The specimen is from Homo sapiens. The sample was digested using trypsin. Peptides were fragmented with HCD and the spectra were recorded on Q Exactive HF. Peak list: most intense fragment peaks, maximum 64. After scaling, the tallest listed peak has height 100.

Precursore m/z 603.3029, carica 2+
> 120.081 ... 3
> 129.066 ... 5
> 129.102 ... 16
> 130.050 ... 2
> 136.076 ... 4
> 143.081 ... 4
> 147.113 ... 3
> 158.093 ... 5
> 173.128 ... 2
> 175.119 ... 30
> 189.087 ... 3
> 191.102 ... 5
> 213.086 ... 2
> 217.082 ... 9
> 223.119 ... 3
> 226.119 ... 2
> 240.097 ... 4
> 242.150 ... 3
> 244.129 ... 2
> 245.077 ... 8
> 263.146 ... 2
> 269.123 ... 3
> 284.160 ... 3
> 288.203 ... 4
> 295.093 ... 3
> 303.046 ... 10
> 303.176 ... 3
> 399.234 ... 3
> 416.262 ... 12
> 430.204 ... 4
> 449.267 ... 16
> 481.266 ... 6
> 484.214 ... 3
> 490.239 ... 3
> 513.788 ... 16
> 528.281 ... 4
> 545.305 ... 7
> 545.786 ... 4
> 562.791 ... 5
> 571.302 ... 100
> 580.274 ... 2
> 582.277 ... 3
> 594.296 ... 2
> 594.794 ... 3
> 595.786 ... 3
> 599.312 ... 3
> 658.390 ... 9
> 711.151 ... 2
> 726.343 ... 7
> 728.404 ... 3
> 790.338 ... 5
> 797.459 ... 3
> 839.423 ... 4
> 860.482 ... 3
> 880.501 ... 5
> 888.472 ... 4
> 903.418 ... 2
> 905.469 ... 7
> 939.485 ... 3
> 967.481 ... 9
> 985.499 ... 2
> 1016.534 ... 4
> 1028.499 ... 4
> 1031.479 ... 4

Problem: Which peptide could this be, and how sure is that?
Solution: DEM(+15.99)RLELQR
Confidence: 99%

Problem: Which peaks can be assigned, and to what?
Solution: precursor-CH4SO++ 571.30; y1 175.12; y7-CH4SO++ 449.27; y8-CH4SO++ 513.79; y3 416.26; b8-CH4SO 967.48; y5 658.39; a2 217.08; b2 245.08; b6-CH4SO 726.34; y4 545.31; y7++ 481.27; b6 790.34; y1-NH3 158.09; y8++ 545.79; b7-CH4SO 839.42; b8 1031.48; y4-NH3 528.28; y6-NH3 797.46; y2 303.18; b4-CH4SO 484.21; y3-NH3 399.23; precursor-NH3++ 594.79; precursor-H2O++ 594.30; b7 903.42